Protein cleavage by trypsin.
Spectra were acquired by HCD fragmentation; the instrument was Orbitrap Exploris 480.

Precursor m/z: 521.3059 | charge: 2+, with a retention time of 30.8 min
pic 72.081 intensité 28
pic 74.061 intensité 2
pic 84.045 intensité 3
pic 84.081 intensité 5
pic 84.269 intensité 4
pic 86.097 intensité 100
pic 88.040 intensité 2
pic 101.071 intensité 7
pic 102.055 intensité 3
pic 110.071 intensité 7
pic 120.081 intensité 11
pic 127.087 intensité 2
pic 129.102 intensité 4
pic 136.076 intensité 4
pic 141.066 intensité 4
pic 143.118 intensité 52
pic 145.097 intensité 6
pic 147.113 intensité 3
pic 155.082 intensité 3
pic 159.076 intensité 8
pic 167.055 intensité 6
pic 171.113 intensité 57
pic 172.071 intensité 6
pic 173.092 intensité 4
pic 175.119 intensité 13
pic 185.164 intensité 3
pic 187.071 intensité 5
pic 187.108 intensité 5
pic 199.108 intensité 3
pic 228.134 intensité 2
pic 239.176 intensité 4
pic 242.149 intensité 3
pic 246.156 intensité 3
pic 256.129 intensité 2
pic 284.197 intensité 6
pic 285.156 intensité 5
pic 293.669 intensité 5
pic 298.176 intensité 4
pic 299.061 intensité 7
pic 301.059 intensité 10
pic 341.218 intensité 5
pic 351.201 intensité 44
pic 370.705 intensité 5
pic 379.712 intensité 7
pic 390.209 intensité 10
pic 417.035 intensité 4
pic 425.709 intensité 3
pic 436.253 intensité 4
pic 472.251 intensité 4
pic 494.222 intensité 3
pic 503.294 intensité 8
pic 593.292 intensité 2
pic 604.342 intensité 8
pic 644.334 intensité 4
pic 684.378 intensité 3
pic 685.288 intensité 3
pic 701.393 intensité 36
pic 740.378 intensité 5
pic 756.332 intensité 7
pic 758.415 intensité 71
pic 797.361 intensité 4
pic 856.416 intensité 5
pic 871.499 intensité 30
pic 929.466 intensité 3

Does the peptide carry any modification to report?
No, none to report.

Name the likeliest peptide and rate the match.
* AVIGPTISQR (prob. 0.99)

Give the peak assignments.
72.081 immonium V, 74.061 immonium T, 84.045 immonium Q-NH3, 86.097 immonium L/I, 101.071 immonium Q, 127.087 internal GP-CO, 143.118 a2, 155.082 internal GP, 171.113 b2, 175.119 y1, 199.108 internal PT, 256.129 internal GPT, 284.197 b3, 293.669 y5-H2O^2+, 341.218 b4, 351.201 y6^2+, 370.705 y7-H2O^2+, 379.712 y7^2+, 390.209 y3, 436.253 y8^2+, 503.294 y4, 604.342 y5, 701.393 y6, 758.415 y7, 871.499 y8

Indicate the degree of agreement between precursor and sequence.
Since the calculated m/z is 521.3062, the error works out to -0.6 ppm.

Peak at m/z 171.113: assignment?
m/z 171.113, ion b2, the first 2 residues (AV), charge 1+.